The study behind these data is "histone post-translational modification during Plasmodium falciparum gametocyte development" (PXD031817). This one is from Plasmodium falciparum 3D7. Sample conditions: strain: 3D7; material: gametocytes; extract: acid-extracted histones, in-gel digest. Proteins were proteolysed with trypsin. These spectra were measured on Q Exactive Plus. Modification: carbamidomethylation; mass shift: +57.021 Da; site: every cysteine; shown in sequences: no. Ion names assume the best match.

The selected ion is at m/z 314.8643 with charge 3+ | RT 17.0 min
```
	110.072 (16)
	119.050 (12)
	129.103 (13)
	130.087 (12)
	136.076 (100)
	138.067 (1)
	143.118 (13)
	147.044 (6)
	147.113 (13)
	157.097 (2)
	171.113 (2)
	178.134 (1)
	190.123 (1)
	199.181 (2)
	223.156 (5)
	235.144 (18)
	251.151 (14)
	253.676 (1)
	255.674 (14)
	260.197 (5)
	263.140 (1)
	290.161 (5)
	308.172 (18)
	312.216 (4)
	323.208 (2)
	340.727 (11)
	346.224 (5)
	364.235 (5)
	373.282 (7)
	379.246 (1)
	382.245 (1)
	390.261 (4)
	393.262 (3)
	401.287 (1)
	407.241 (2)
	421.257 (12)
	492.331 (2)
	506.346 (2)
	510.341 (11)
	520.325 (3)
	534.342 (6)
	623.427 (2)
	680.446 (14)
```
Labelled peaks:
mz,ion
147.113,y_1
260.197,y_2
373.282,y_3
510.341,y_4
255.674,y_4++
623.427,y_5
312.216,y_5++
680.446,y_6
340.727,y_6++
390.261,y_7++
263.140,b_2
129.103,y_1-H2O
130.087,y_1-NH3
492.331,y_4-H2O
235.144,a_2
143.118,int. GL-CO
157.097,int. VG
171.113,int. GL
223.156,int. LH-CO
251.151,int. LH
308.172,int. GLH
364.235,int. LHL
407.241,int. VGLH
421.257,int. GLHL
110.072,imm H
136.076,imm Y
Proposed sequence: YVGLHLLK
Estimated confidence: confident
Other candidates: nothing close
Elemental formula: C46H75N11O10 | Matched intensity: 85% | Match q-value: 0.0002 | Protein: LCCL domain-containing protein (PF3D7_0109100, Q8I252) | Location: 458-465 | Residues whose order the peaks leave open: none